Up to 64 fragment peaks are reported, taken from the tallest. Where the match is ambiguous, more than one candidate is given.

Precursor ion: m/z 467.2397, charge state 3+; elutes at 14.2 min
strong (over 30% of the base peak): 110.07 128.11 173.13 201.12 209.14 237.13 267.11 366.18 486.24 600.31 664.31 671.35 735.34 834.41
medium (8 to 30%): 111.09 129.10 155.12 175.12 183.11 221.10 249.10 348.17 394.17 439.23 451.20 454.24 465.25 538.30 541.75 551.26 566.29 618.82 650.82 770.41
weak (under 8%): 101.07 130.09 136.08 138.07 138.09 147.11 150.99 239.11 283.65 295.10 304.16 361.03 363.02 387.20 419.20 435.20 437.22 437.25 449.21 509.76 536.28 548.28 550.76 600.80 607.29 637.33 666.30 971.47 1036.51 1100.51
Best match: VTVEHVAGGVM(ox)ER - 99%
Modified residues: oxidation on M11
Molecular formula: C58H98N18O20S
Calculated monoisotopic mass: 1398.6925 Da
Matched intensity: 82%
Cleavages seen: 11 of 12
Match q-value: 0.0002
Species: Roseburia intestinalis
Measured neutral mass: 1398.697 Da
Fragment assignments:
175.12	y1
304.16	y2
451.20	y3
607.29	y5
664.31	y6
735.34	y7
834.41	y8
971.47	y9
486.24	y9(2+)
1100.51	y10
550.76	y10(2+)
650.82	y12(2+)
201.12	b2
566.29	b5
283.65	b5(2+)
387.20	y3-CH4SO
600.31	y6-CH4SO
671.35	y7-CH4SO
770.41	y8-CH4SO
454.24	y9-CH4SO(2+)
1036.51	y10-CH4SO
541.75	y10-H2O(2+)
618.82	y12-CH4SO(2+)
183.11	b2-H2O
548.28	b5-H2O
173.13	a2
538.30	a5
209.14	int HV-CO
237.13	int HV
239.11	int EH-CO
249.10	int EH-H2O
267.11	int EH
348.17	int VEH-H2O
366.18	int VEH
437.22	int EHVA
465.25	int VEHV
110.07	imm H

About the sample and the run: The sample derives from Roseburia intestinalis L1-82. Recorded for this sample: strain: L1-82; genome: PRJNA30005; medium: YCFA with 0.5% acetylated galactoglucomannan; time: mid-exponential phase. Proteins were subjected to digestion with trypsin. The mass spectrometer used was Q Exactive, with HCD as the fragmentation method.